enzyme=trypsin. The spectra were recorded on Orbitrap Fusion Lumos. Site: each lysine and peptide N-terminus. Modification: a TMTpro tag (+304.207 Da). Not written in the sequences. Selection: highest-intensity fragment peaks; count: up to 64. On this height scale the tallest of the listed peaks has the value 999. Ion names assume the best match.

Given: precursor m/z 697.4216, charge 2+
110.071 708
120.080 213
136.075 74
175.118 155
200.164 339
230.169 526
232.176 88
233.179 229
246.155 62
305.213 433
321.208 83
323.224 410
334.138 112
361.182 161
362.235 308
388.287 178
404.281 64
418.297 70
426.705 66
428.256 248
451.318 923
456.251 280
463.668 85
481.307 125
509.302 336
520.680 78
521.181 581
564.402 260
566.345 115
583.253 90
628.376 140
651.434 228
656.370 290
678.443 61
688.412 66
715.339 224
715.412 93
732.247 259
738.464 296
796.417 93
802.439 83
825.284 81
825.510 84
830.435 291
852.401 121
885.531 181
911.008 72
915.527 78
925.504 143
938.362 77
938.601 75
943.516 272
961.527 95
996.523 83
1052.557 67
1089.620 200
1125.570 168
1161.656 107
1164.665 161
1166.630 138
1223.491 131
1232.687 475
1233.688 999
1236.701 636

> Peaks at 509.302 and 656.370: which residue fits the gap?
Here the gap is 147.068, a match for phenylalanine (F) with its residue mass of 147.068.

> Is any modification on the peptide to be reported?
No reportable modification.

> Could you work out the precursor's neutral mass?
1392.829 Da; that is (m/z − 1.00728) times 2.

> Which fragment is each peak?
120.080 → immonium F
305.213 → tag ion
362.235 → b1
451.318 → y1
481.307 → a2
509.302 → b2
564.402 → y2
628.376 → a3
651.434 → y3
656.370 → b3
688.412 → precursor-H2O^2
738.464 → y4
802.439 → a5
830.435 → b5
885.531 → y5
915.527 → a6
925.504 → b6-H2O
943.516 → b6

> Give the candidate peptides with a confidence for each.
{"GFFSSLK": "99%"}

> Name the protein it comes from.
Endoplasmic reticulum aminopeptidase 1 (Erap1, Q9EQH2), residues 882 to 888.

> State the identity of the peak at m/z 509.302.
Ion b2 is the peak at m/z 509.302: the first 2 residues (GF), charge 1+.

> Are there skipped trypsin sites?
Zero.